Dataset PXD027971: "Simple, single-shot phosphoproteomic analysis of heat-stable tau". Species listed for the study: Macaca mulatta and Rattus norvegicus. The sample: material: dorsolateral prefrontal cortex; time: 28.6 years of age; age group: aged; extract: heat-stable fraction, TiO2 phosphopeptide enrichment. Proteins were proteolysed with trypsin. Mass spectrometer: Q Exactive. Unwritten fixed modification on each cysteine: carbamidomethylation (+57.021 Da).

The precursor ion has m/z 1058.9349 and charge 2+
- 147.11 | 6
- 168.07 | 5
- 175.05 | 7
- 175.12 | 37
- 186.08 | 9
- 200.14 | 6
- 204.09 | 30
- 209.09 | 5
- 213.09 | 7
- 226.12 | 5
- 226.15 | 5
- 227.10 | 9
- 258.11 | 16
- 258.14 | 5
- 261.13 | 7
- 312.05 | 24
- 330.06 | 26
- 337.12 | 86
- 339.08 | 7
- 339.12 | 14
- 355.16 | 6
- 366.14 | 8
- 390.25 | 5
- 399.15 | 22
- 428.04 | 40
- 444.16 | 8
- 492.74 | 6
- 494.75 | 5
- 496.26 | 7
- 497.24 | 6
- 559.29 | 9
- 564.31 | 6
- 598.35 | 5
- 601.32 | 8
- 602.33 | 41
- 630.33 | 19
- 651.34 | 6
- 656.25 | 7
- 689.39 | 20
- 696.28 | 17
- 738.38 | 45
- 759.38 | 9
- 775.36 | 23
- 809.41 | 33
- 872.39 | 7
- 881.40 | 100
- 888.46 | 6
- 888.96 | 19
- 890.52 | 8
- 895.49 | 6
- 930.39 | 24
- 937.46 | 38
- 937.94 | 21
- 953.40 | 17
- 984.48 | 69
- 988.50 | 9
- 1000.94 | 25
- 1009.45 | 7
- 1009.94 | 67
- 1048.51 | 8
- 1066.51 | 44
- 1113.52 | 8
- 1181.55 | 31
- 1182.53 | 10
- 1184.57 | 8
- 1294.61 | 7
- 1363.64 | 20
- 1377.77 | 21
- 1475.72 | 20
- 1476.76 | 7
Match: AGEPDGES(ph)LDEQASSSSSKR
Estimated confidence: 0.99
Could also be: none found
Molecular formula: C79H130N25O41P | Calculated mass: 2115.8594 Da | Explained intensity: 45% | Taxon: Macaca mulatta | Precursor neutral mass: 2115.855 Da
Fragment assignments: y_1+ (175.12), int. EP-H2O (209.09), int. PD (213.09), int. EP (227.10), b_3+ (258.11), b_4+ (355.16), y_3+ (390.25), int. GEPD (399.15), y_5+ (564.31), y_6+ (651.34), b_7+ (656.25), y_7+ (738.38), y_15-H3PO4++ (775.36), y_8+ (809.41), y_17-H3PO4++ (881.40), y_17++ (930.39), y_9+ (937.46), b_10-H3PO4+ (953.40), precursor-H3PO4++ (1009.94), y_10-H2O+ (1048.51), y_10+ (1066.51), y_11+ (1181.55), y_12+ (1294.61), y_13-H3PO4+ (1363.64)